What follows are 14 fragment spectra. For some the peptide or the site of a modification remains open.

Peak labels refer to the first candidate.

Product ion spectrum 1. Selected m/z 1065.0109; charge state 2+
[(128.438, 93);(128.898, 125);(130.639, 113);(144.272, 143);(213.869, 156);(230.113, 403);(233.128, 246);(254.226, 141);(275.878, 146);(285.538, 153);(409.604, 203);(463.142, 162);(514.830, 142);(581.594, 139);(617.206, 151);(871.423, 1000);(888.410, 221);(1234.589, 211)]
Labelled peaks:
- 230.113: b2
- 871.423: y7
- 1234.589: y10
Putative peptide: TQLPYEYYSLPFC(+57.02)QPSK(+8.01) - 0.60

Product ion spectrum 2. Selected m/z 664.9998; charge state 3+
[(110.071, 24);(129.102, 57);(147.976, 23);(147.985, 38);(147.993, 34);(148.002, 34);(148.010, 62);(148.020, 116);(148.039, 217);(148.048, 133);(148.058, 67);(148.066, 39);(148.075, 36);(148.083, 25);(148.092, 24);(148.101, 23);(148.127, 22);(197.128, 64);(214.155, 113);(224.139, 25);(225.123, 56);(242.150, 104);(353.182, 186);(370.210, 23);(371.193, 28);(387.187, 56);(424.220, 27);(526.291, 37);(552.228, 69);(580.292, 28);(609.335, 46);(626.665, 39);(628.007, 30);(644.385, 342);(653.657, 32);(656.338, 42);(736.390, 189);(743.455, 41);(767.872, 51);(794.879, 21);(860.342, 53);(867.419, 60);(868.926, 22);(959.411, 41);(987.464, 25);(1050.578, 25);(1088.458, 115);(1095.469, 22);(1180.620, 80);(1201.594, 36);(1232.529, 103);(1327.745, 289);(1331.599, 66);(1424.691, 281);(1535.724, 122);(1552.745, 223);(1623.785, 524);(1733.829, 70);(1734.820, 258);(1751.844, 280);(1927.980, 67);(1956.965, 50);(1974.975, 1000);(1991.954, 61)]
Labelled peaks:
- 110.071: imm H
- 197.128: VP internal
- 214.155: a2
- 224.139: b2-H2O
- 225.123: b2-NH3
- 242.150: b2
- 353.182: b3-NH3
- 370.210: b3
- 424.220: b4-NH3
- 526.291: y10²⁺
- 644.385: y5
- 743.455: y6
- 767.872: y14-H2O²⁺
- 867.419: y16-H2O²⁺
- 1095.469: b11-H2O
- 1180.620: y11
- 1232.529: b12-H2O
- 1331.599: b13-H2O
- 1424.691: y13
- 1535.724: y14-NH3
- 1552.745: y14
- 1623.785: y15
- 1733.829: y16-H2O
- 1734.820: y16-NH3
- 1751.844: y16
Putative peptide: QLQAQDEEGGGHVPER(+10.01)PK(+8.01) - 0.90
Elemental formula: C70[13C]12H131N21[15N]6O30 | Protein: Lymphocyte-specific protein 1 (LSP1, P33241)

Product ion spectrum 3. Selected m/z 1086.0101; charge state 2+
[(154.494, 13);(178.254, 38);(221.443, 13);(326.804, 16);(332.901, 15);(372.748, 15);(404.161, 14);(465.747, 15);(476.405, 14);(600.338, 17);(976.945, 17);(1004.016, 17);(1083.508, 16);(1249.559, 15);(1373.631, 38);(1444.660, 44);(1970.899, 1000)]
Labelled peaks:
- 600.338: y5
- 976.945: y19-H2O²⁺
- 1373.631: y12
- 1444.660: y13
- 1970.899: y19
Putative peptide: LSPPSSSAASSYSFSDLNSTR(+10.01) - 0.60

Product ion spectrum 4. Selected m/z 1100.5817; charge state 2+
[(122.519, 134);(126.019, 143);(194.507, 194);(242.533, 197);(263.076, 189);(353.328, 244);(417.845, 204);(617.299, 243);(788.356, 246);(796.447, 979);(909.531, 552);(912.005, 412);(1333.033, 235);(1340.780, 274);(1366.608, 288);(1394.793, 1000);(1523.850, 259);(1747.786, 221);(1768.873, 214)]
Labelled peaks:
- 788.356: b8-H2O
- 796.447: y7
- 909.531: y8
- 1394.793: y12
- 1523.850: y13
Putative peptide: LGYAGNTEPQFIIPSC(+57.02)IAIK(+8.01) - 0.60

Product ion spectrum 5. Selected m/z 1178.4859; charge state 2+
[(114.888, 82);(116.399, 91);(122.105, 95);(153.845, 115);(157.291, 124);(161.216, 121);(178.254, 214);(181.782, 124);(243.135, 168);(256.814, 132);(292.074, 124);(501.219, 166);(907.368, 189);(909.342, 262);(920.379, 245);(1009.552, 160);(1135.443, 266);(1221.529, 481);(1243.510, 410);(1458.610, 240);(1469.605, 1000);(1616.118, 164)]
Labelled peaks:
- 243.135: b2
- 501.219: b4
- 909.342: b7
- 1135.443: b9
- 1221.529: y10
- 1458.610: b12
Putative peptide: IEEEEQEPEPPEPFEYIDD with a sodium ion in place of a proton (+21.982 Da); the site is not settled - 0.40

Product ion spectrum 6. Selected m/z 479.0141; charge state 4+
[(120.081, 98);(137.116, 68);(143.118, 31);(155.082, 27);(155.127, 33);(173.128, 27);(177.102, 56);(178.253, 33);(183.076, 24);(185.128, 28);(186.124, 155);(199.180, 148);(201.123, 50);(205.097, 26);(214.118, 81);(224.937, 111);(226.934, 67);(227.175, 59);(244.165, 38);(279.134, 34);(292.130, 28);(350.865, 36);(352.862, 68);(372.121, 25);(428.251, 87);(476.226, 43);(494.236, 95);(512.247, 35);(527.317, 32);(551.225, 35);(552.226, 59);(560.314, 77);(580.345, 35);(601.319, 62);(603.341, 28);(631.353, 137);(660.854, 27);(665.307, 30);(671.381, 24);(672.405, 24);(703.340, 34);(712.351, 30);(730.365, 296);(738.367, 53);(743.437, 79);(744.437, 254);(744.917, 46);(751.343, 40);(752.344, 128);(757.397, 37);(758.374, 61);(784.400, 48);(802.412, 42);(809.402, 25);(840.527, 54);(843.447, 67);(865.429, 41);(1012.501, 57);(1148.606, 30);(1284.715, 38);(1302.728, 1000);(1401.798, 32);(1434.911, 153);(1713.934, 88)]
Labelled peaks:
- 120.081: imm F
- 137.116: y1-H2O
- 155.127: y1
- 183.076: b2-NH3
- 494.236: b6-H2O
- 512.247: b6
- 603.341: y9²⁺
- 738.367: b14²⁺
- 744.917: y12²⁺
- 1284.715: y10-H2O
- 1302.728: y10
- 1401.798: y11
- 1713.934: y15
Putative peptide: QAGPASVPLR(+10.01)TEEEFK(+8.01)K(+8.01) - 0.90
Elemental formula: C65[13C]18H135N15[15N]8O27 | Protein: Protein disulfide-isomerase A3 (PDIA3, P30101)

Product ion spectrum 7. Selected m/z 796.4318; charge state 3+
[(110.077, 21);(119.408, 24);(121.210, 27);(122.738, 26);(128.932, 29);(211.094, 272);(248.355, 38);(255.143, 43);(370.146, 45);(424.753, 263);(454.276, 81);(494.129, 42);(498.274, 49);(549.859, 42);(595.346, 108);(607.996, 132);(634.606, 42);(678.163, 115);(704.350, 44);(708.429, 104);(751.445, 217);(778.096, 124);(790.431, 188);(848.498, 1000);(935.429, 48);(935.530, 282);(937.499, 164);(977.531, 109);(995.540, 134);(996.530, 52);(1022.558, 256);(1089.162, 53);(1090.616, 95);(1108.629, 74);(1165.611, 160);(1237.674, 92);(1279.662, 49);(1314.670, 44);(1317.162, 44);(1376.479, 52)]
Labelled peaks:
- 424.753: y8²⁺
- 454.276: y4
- 595.346: b6
- 708.429: b7
- 751.445: y7
- 790.431: p-H2O³⁺
- 848.498: y8
- 935.530: y9
- 937.499: y18-H2O²⁺
- 977.531: b10-H2O
- 995.540: b10
- 1022.558: y10
- 1090.616: b11-H2O
- 1108.629: b11
- 1237.674: b12
- 1279.662: y12
Putative peptide: TPSPLVLEGTIEQSSPPLSPTTK(+8.01) - 0.90
Elemental formula: C99[13C]6H175N23[15N]2O37 | Protein: Lymphocyte-specific protein 1 (LSP1, P33241)

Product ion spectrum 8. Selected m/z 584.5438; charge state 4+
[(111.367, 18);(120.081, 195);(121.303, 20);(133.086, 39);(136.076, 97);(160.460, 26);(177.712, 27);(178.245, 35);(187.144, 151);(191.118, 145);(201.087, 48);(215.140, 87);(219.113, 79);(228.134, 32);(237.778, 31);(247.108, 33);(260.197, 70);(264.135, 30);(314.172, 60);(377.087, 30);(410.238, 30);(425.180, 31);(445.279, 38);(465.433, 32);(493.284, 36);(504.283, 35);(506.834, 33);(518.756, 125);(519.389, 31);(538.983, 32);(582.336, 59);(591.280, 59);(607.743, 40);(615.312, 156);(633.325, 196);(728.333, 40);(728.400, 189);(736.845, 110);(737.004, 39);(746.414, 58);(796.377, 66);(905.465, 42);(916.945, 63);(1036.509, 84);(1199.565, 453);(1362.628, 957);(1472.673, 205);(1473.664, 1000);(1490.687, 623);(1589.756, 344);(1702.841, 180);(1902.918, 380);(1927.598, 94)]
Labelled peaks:
- 120.081: imm F
- 136.076: imm Y
- 187.144: TL-CO internal
- 191.118: a2
- 201.087: AE internal
- 215.140: TL internal
- 219.113: b2
- 228.134: VQ internal
- 260.197: y2
- 314.172: LAE internal
- 445.279: y4
- 504.283: b5
- 518.756: y8²⁺
- 582.336: y5
- 591.280: y9-H2O²⁺
- 615.312: b6-H2O
- 633.325: b6
- 728.400: b7-H2O
- 736.845: y11-H2O²⁺
- 746.414: b7
- 905.465: y7
- 1036.509: y8
- 1199.565: y9
- 1362.628: y10
- 1472.673: y11-H2O
- 1473.664: y11-NH3
- 1490.687: y11
- 1589.756: y12
- 1702.841: y13
- 1902.918: y15
Putative peptide: FATLAELVQYYMEH(+57.02)HGQLK - 0.60 / FATLAELVQYYME(+57.02)HHGQLK - 0.10
Same sequence; the site is what is uncertain.

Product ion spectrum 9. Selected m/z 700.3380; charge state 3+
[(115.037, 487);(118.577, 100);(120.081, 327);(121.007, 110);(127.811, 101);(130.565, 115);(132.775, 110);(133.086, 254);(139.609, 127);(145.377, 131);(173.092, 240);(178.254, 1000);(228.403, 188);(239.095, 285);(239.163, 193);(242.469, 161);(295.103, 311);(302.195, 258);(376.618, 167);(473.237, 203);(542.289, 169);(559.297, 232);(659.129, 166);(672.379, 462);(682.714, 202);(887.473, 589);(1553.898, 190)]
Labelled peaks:
- 120.081: imm F
- 173.092: b2
- 302.195: y2
- 473.237: b5
- 559.297: y4
- 672.379: y5
- 887.473: y7
Putative peptide: ATSNVFAMFDQSQIQEFK(+8.01) - 0.90
Elemental formula: C87[13C]6H139N21[15N]2O30S

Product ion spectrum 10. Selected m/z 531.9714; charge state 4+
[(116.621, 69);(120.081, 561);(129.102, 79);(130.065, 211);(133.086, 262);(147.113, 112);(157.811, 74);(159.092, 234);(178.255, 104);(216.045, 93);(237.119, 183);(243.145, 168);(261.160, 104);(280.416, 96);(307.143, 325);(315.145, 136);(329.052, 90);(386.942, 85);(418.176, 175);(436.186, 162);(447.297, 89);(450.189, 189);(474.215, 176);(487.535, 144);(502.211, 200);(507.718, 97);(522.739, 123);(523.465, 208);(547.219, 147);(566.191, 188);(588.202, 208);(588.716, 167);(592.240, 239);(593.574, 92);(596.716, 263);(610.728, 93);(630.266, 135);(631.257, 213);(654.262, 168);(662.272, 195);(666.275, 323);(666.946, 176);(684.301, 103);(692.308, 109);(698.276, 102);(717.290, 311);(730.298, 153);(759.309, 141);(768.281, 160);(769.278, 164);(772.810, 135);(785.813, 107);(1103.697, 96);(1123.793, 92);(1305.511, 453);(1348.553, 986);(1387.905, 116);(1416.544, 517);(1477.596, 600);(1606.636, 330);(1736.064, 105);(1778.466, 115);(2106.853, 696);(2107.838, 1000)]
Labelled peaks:
- 120.081: imm F
- 129.102: y1-H2O
- 147.113: y1
- 159.092: imm W
- 307.143: y2
- 315.145: b3-H2O
- 418.176: y3-H2O
- 436.186: y3
- 502.211: b4-NH3
- 547.219: y4-NH3
- 592.240: y9-H2O²⁺
- 630.266: b5-H2O
- 631.257: b5-NH3
- 692.308: y5
- 730.298: y11-H2O²⁺
- 759.309: b6-H2O
- 1305.511: b10
- 1348.553: y10
- 1416.544: b11-NH3
- 1477.596: y11
- 1606.636: y12
Putative peptide: QGFWEEFETLQQQEC(+57.02)K with a calcium ion in place of two protons (+37.947 Da); the site is not settled - 0.90
Protein: Tyrosine-protein phosphatase non-receptor type 11 (PTPN11, Q06124)

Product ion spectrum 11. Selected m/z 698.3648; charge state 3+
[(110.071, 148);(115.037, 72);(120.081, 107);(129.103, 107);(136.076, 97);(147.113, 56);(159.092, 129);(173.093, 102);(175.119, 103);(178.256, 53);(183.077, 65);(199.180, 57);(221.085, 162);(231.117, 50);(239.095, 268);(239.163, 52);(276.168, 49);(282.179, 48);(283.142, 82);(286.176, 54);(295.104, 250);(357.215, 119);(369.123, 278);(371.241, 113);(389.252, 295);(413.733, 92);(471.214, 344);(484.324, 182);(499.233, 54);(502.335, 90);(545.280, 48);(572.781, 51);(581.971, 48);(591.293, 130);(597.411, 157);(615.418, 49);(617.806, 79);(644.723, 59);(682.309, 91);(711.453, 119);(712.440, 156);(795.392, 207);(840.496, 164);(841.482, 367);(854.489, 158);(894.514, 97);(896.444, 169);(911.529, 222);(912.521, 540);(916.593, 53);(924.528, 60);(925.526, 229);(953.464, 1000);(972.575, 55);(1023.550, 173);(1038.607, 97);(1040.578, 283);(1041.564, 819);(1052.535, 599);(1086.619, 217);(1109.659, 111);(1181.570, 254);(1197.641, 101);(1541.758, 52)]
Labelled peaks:
- 110.071: imm H
- 120.081: imm F
- 159.092: imm W
- 175.119: y1
- 276.168: y2
- 371.241: y3-H2O
- 389.252: y3
- 471.214: b3
- 484.324: y4-H2O
- 502.335: y4
- 591.293: b10²⁺
- 597.411: y5-H2O
- 615.418: y5
- 617.806: b11-H2O²⁺
- 682.309: b5
- 712.440: y6
- 795.392: b6
- 841.482: y7
- 894.514: y8-H2O
- 896.444: b7
- 912.521: y8
- 953.464: b8
- 1023.550: y9-H2O
- 1041.564: y9
- 1052.535: b9
- 1181.570: b10
- 1197.641: y11
Putative peptide: WFHPNITGVEAEN(-17.03)LLLTR - 0.75

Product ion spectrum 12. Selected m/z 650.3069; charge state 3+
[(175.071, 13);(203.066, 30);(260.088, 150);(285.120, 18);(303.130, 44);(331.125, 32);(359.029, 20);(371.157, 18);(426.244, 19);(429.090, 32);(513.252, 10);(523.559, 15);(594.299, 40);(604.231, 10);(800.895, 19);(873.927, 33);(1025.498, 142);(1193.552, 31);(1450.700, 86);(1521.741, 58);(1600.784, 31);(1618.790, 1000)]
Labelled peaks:
- 175.071: a2
- 203.066: b2
- 260.088: b3
- 303.130: a4
- 331.125: b4
- 371.157: PASD internal
- 426.244: y4
- 513.252: y11²⁺
- 594.299: PASDSK(+8.01) internal
- 800.895: y17-H2O²⁺
- 873.927: y19²⁺
- 1025.498: y11
- 1450.700: y15
- 1521.741: y16
- 1600.784: y17-H2O
- 1618.790: y17
Putative peptide: SDGAPASDSK(+8.01)PGSSEAAPSSK(+8.01) - 0.90
Elemental formula: C65[13C]12H125N19[15N]4O35 | Protein: Brain acid soluble protein 1 (BASP1, P80723)

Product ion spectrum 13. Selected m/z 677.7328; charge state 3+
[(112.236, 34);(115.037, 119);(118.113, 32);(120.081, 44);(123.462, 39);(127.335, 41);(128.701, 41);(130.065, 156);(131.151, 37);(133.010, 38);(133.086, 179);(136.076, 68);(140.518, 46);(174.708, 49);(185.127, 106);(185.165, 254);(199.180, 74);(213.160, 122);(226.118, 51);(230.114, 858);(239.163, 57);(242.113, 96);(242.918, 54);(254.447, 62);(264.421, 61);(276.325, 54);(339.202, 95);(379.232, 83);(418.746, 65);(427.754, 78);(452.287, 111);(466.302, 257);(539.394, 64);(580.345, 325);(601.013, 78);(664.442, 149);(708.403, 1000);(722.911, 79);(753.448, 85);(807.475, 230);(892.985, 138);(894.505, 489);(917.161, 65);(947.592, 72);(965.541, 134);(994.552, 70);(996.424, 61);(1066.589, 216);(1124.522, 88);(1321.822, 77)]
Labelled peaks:
- 185.127: y1
- 185.165: a2
- 213.160: b2
- 226.118: PQ internal
- 339.202: LPQ internal
- 452.287: LPQL internal
- 466.302: y4
- 580.345: y5
- 664.442: b6
- 708.403: y6
- 807.475: y7
- 894.505: y8
- 947.592: b9-H2O
- 965.541: y9
- 1066.589: y10
Putative peptide: VLPQLISTITASVQNPALR(+10.01) - 0.99
Elemental formula: C84[13C]6H157N21[15N]4O27 | Protein: Stalled ribosome sensor GCN1 (GCN1, Q92616)

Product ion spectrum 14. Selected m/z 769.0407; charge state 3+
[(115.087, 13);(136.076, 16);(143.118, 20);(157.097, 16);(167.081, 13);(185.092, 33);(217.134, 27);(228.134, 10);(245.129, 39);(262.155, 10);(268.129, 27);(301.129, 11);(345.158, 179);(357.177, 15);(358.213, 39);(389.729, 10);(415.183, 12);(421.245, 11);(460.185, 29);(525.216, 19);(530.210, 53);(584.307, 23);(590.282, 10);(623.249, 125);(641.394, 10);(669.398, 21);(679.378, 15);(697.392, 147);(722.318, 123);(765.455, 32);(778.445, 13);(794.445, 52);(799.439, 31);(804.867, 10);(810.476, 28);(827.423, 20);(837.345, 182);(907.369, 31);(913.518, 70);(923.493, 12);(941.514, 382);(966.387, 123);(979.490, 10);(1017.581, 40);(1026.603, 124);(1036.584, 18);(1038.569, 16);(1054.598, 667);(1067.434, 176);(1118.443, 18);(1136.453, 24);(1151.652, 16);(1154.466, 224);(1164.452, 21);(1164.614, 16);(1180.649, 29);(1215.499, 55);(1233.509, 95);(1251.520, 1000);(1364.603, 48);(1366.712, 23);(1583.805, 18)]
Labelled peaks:
- 136.076: imm Y
- 157.097: PS-CO internal
- 167.081: PS-H2O internal
- 185.092: PS internal
- 217.134: PF-CO internal
- 245.129: PF internal
- 301.129: HY internal
- 345.158: y2
- 358.213: LPF internal
- 415.183: PSTE internal
- 421.245: b3
- 460.185: y3
- 525.216: y8-H2O²⁺
- 530.210: PSTED internal
- 584.307: b4
- 623.249: y4
- 669.398: a5
- 679.378: b5-H2O
- 697.392: b5
- 722.318: y5
- 794.445: b6
- 804.867: y13²⁺
- 837.345: y6
- 913.518: a7
- 941.514: b7
- 966.387: y7
- 1026.603: a8
- 1036.584: b8-H2O
- 1054.598: b8
- 1067.434: y8
- 1136.453: y9-H2O
- 1151.652: b9
- 1154.466: y9
- 1233.509: y10-H2O
- 1251.520: y10
- 1364.603: y11
- 1583.805: b13
Putative peptide: K(+8.01)FHYLPFLPSTEDVYDC(+57.02)R(+10.01) - 0.99
Elemental formula: C94[13C]12H151N19[15N]6O30S | Protein: HLA class II histocompatibility antigen, DR alpha chain (HLA-DRA, P01903)

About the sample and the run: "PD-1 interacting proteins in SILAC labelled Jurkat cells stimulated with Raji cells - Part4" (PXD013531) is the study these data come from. The sample comes from Homo sapiens. Jurkat-PD-1-OST cells mixed with SILAC heavy (Lys8/Arg10) Raji cells plus SEE, lysed in n-dodecyl-β-maltoside, Strep-Tactin affinity purification, trypsin digestion; Orbitrap Fusion Lumos HCD data-dependent acquisition. For digestion, trypsin was used. Acquired on Orbitrap Fusion Lumos. The peak lists were processed by MaxQuant, which moves fragments of known charge to their 1+ m/z.